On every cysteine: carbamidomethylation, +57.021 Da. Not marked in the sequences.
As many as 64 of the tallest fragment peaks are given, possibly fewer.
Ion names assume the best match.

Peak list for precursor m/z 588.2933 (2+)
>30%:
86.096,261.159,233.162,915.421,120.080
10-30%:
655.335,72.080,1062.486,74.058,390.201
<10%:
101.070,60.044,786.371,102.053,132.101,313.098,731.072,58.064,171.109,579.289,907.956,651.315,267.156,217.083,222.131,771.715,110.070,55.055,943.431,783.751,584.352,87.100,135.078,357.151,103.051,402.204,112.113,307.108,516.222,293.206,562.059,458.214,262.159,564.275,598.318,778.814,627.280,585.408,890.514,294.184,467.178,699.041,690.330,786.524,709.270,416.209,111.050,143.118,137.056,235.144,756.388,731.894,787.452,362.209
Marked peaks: none made
What it could be: not identified
Neutral mass: 1174.572 Da

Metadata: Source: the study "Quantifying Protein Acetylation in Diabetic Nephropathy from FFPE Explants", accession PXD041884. The sample was prepared from Homo sapiens. The sample: material: kidney explant tissue (formalin-fixed paraffin-embedded); clinical group: diabetic kidney disease. The digestion used trypsin. Note that the data were acquired on 6550 iFunnel Q-TOF LC/MS with CID fragmentation.